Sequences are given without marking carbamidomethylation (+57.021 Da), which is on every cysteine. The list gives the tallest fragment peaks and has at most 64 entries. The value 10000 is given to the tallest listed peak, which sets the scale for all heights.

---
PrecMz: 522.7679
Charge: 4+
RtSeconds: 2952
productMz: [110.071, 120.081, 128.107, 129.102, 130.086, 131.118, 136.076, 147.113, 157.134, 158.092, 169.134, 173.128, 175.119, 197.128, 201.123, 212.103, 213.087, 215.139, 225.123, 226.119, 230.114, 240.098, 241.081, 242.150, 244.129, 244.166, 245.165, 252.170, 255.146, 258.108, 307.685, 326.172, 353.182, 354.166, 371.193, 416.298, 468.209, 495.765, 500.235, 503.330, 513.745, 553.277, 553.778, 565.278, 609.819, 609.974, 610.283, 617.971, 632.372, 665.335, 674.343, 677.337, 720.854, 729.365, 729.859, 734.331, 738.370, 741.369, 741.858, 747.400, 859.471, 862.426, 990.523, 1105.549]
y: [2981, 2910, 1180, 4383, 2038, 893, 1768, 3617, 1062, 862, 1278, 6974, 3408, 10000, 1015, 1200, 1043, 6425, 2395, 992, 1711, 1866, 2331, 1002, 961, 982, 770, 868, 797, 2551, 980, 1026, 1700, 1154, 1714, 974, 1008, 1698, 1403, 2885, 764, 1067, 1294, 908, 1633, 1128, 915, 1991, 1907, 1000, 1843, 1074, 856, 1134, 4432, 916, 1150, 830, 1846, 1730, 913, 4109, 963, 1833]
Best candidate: (+42.01)-SIQEIQELDKDDESLRK - 0.95
PTMs: acetylation on the N-terminus | Molecular formula: C87H146N24O35 | Calculated mass: 2087.0382 Da | Cleavages seen: 13 of 16 | Source protein: Rho GDP-dissociation inhibitor 1 (ARHGDIA, P52565) | Location: 34-50 | Observed mass: 2087.042 Da | Order taken from the database: S1-Q3, L15-R16
Identified fragments:
m/z 147.11: y1
m/z 416.30: y3
m/z 503.33: y4
m/z 252.17: y4++
m/z 632.37: y5
m/z 747.40: y6
m/z 862.43: y7
m/z 990.52: y8
m/z 495.77: y8++
m/z 1105.55: y9
m/z 553.28: y9++
m/z 609.82: y10++
m/z 674.34: y11++
m/z 738.37: y12++
m/z 371.19: b3
m/z 500.24: b4
m/z 129.10: y1-H2O
m/z 130.09: y1-NH3
m/z 307.69: y5-H2O++
m/z 665.34: y11-H2O++
m/z 729.37: y12-H2O++
m/z 729.86: y12-NH3++
m/z 225.12: b2-H2O
m/z 353.18: b3-H2O
m/z 354.17: b3-NH3
m/z 215.14: a2
m/z 173.13: int SL-CO
m/z 201.12: int SL
m/z 230.11: int QE-CO
m/z 240.10: int QE-H2O
m/z 242.15: int IQ
m/z 244.13: int DK
m/z 258.11: int QE
m/z 553.78: y9++ M+1

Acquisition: organism=Homo sapiens. Sample details: clinical group: histologically normal; time: adult; material: testis; extract: SDS-PAGE gel protein fractionation; method: gel fractionation, LTQ Orbitrap Elite; fraction: 20. The sample was digested using trypsin. Ion dissociation was performed by HCD.